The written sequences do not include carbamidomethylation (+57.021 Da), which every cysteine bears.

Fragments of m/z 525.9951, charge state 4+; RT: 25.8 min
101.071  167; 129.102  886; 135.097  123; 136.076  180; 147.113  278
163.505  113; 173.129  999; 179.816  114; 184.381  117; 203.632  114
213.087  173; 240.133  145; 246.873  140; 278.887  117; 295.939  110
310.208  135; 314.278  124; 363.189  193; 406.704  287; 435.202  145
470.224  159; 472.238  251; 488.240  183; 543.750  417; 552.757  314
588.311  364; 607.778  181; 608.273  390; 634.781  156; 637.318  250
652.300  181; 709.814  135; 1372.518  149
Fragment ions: 147.113 = y1 +K, 588.311 = y5, 363.189 = y6 2+ +H, 406.704 = y7 2+ +S, 488.240 = y8 2+ +Y, 552.757 = y9 2+ +E, 652.300 = y11 2+ +AQ, 472.238 = b4, 435.202 = b8 2+, 129.102 = y1-H2O, 543.750 = y9-H2O 2+, 607.778 = y10-H2O 2+, 608.273 = y10-NH3 2+, 213.087 = PD internal, 470.224 = KDEP internal, 101.071 = immonium Q, 136.076 = immonium Y
First choice: VKDEPDNAQEYSHGQQQK (very strong, 99%)
Formula: C87H133N27O34
Bond coverage: 9 of 17
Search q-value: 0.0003
Species: Mus musculus
Neutral mass: 2099.951 Da

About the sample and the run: Material from Mus musculus was analysed. Sample details: strain: E14 mouse embryonic stem cells; material: cell lysate; genotype: stable expression of human PADI4; extract: cyclic peptide pull-down. Cleaved with trypsin. Instrument: Q Exactive, HCD.